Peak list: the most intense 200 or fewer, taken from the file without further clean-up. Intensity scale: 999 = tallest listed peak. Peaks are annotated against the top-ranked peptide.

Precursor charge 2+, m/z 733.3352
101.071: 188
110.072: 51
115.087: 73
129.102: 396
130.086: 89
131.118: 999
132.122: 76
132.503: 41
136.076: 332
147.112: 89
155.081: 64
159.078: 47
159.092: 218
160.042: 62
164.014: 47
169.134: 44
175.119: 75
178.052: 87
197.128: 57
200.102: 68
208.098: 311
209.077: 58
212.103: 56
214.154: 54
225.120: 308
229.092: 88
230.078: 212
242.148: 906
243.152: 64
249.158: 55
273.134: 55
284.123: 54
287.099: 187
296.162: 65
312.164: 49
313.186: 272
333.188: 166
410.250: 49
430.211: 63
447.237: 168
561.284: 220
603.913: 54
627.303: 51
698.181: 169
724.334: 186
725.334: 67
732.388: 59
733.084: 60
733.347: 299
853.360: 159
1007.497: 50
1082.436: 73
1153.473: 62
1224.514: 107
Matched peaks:
m/z 147.112: y1
m/z 333.188: y2
m/z 447.237: y3
m/z 561.284: y4
m/z 724.334: y5
m/z 853.360: y6
m/z 1082.436: y8
m/z 1153.473: y9
m/z 1224.514: y10
m/z 242.148: b2
m/z 313.186: b3
m/z 129.102: y1-18
m/z 130.086: y1-17
m/z 430.211: y3-17
m/z 225.120: b2-17
m/z 296.162: b3-17
m/z 214.154: a2
m/z 200.102: int QA
m/z 229.092: int NN
m/z 101.071: imm Q
m/z 136.076: imm Y
m/z 159.092: imm W
m/z 243.152: b2 M+1
m/z 725.334: y5 M+1
Rank 1: LQAANDEYNNWK
Assignment confidence: 99%
Modified residues: none
Formula: C64H92N18O22
Explained intensity: 55%
Backbone bonds with an ion: 9 of 11
Order not fixed by the main ion series: L1-Q2, N5-D6

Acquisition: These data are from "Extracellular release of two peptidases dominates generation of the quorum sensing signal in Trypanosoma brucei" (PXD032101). The sample was prepared from Trypanosoma brucei. Conditions of this sample: material: culture supernatant (released proteins); medium: Creek's Minimal Medium without serum; time: stumpy form; extract: acetone-precipitated protein, in-gel trypsin digest. Digestion: trypsin. Spectra from Q Exactive.